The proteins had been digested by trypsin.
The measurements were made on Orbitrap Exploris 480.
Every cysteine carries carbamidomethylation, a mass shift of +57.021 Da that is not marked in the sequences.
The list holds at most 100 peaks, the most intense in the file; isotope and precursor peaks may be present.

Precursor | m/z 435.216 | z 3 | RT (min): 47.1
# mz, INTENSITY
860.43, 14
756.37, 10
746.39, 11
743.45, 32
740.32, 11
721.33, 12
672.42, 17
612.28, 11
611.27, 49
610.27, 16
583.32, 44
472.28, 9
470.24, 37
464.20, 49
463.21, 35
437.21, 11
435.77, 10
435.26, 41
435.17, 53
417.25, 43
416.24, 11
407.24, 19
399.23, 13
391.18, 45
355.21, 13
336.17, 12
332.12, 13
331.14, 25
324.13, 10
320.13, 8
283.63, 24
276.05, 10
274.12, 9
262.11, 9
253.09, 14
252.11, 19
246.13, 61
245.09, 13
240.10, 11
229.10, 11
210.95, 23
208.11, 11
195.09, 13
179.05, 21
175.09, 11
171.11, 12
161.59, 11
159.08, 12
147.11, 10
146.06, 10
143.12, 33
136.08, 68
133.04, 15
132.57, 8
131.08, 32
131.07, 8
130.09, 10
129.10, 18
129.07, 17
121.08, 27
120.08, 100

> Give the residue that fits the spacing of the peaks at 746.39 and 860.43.
The residue mass of asparagine (N) is 114.04, which matches the gap of 114.04.

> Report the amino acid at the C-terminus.
K (lysine).

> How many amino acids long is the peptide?
11 amino acid residues.

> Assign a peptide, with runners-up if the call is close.
CLGLNYLDHAK
Estimated confidence: fairly high
Could also be: n/a

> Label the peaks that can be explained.
y1	147.11
y3	355.21
y4	470.24
y5	583.32
y6	746.39
y7	860.43
b2	274.12
b3	331.14
b6	721.33
y1-H2O	129.10
y1-NH3	130.09
a1	133.04
a2	246.13
internal DHA	324.13
internal LDHA	437.21
Y immonium	136.08

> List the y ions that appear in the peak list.
y1, y3, y4, y5, y6 and y7.

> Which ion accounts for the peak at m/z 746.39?
You are looking at y6 at m/z 746.39, which corresponds to the last 6 residues (YLDHAK), charge 1+.

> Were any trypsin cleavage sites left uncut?
There are none.

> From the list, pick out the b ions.
b2, b3 and b6.